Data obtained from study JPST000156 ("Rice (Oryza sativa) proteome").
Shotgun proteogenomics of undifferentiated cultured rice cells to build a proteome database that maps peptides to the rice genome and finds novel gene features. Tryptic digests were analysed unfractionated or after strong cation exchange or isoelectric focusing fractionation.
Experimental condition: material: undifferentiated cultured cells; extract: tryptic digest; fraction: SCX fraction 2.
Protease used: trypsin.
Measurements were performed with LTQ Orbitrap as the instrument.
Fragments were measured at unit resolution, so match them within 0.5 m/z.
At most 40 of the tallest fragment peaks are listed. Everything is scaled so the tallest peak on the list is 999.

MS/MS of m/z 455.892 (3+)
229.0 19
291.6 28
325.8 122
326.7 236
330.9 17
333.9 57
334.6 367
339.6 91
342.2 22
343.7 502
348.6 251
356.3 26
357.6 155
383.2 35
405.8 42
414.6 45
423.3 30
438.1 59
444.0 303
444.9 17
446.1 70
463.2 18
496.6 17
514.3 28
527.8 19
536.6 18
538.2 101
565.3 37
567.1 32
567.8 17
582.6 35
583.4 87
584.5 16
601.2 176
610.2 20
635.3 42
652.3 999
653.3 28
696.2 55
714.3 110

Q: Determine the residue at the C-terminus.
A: Lysine, symbol K.

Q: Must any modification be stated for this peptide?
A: Nope.

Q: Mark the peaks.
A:
423.3  y3
538.2  y4
652.3  y5
326.7  y5²⁺
383.2  y6²⁺
514.3  b4
714.3  b6
357.6  b6²⁺
414.6  b7²⁺
348.6  b6-H2O²⁺
405.8  b7-H2O²⁺
601.2  b5 or b10-H2O²⁺
653.3  y5 13C

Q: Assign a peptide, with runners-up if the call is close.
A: ERLDSINDEFK, probability 99%

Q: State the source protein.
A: Succinate dehydrogenase [ubiquinone] iron-sulfur subunit 1, mitochondrial (SDH2-1, Q9S827), residues 237 to 247 (other genes whose proteins hold it: 1).

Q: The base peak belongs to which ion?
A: m/z 652.3 corresponds to y5, i.e. the last 5 residues (NDEFK), charge 1+.

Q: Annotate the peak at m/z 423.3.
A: m/z 423.3 represents y3, namely the last 3 residues (EFK), charge 1+.